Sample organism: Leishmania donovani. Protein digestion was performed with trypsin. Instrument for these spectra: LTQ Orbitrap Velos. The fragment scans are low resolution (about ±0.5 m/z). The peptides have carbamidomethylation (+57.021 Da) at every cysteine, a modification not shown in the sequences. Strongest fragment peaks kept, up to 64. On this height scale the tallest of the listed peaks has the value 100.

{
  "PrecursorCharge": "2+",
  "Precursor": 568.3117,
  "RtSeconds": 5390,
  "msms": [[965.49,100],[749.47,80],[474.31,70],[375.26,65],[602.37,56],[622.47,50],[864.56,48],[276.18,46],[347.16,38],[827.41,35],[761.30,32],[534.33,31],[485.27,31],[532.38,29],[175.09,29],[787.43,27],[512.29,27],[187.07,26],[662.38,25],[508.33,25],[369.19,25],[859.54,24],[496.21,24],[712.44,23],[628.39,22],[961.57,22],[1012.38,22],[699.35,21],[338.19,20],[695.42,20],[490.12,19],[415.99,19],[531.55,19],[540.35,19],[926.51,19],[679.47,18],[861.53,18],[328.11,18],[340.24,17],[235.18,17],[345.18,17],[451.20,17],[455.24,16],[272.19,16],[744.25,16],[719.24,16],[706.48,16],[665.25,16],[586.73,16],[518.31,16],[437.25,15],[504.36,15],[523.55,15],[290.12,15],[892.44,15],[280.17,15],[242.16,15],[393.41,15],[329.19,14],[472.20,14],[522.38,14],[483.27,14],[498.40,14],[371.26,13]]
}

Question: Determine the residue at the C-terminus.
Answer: Arginine, i.e. R.

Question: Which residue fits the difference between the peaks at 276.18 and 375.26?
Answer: Observed difference: 99.08. Matching residue: valine (V). Residue mass: 99.07.

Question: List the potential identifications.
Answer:
1. AVTDFQVVTR	0.99

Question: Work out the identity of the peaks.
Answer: y1 at 175.09; b3 at 272.19; y2 at 276.18; b4-H2O at 369.19; y3 at 375.26; y4 at 474.31; y8++ at 483.27; b5 at 534.33; y5 at 602.37; b6 at 662.38; y6 at 749.47; b7 at 761.30; y7 at 864.56; b9 at 961.57; y8 at 965.49

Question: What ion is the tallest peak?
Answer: Peak at m/z 965.49, assigned y8: the last 8 residues (TDFQVVTR), charge 1+.

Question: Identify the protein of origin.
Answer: Nucleosome assembly protein (NAP) family protein (CGC20_24880, A0A3S7X2Q8), residues 84 to 93.

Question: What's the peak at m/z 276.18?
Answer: m/z 276.18 is due to y2, that is, the last 2 residues (TR), charge 1+.